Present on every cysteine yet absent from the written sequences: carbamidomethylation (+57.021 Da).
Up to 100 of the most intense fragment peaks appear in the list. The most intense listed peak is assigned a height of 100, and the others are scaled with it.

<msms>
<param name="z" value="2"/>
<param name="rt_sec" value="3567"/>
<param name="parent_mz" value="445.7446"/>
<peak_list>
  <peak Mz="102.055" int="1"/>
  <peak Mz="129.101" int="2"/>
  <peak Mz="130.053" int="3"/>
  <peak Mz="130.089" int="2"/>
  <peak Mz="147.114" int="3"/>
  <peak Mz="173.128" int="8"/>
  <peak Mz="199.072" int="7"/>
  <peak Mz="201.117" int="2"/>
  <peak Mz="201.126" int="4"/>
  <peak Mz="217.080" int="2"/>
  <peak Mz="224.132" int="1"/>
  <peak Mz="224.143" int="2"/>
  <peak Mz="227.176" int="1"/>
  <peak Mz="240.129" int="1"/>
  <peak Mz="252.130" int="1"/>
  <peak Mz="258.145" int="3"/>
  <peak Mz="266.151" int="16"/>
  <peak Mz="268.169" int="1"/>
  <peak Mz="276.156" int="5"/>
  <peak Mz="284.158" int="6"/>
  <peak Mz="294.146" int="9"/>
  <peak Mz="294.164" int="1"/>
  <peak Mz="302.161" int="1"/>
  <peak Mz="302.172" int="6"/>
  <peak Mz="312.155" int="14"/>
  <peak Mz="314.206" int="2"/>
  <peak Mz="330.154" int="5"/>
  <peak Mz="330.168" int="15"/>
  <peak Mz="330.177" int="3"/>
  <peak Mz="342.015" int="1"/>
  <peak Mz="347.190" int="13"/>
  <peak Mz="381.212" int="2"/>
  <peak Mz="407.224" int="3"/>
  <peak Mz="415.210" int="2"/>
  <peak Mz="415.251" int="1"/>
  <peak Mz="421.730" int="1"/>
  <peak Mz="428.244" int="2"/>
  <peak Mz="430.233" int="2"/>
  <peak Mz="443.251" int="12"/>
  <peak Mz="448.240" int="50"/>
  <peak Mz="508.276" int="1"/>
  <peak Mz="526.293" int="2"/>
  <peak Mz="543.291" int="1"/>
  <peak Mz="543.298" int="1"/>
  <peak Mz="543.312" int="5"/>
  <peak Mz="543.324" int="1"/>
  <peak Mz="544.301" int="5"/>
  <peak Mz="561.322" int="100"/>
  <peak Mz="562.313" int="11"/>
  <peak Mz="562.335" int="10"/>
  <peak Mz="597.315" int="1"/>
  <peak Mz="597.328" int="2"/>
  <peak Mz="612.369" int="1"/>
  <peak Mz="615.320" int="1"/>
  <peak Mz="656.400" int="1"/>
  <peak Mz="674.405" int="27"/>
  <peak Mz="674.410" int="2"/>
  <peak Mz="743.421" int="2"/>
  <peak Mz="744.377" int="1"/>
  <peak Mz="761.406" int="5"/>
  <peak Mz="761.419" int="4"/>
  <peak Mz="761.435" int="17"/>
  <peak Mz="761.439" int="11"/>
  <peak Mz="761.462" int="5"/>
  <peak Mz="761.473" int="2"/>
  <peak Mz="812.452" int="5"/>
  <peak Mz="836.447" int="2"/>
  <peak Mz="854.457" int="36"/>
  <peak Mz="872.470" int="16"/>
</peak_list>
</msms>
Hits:
1. [+42.0106]-SSLITAEK, 99%
Chemical formula: C38H67N9O15
Error: -1.1 ppm
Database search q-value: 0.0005
Source protein: Cytidine deaminase (D915_008390, A0A2H1BYH7)
Precursor neutral mass: 889.475 Da
Order not fixed by the main ion series: none
Peak assignments:
a1 102.055
y1-H2O 129.101
y1 147.114
SL-CO internal 173.128
b2-H2O 199.072
SL internal 201.126
b2 217.080
LI internal 227.176
y2-H2O 258.145
y2 276.156
a3 302.172
b3-H2O 312.155
SLI internal 314.206
b3 330.168
y3 347.190
y4-H2O 430.233
b4 443.251
y4 448.240
b5-H2O 526.293
y5-H2O 543.312
b5 544.301
y5 561.322
b6-H2O 597.328
y6-H2O 656.400
y6 674.410
y7-H2O 743.421
b7 744.377
y7 761.439

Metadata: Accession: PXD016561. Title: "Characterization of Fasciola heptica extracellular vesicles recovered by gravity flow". The sample analysed here came from Fasciola hepatica. Experimental condition: material: extracellular vesicles from excretory-secretory products; time: adult stage, 5 h culture; extract: gravity flow dialysis isolation. Digestion enzyme: trypsin.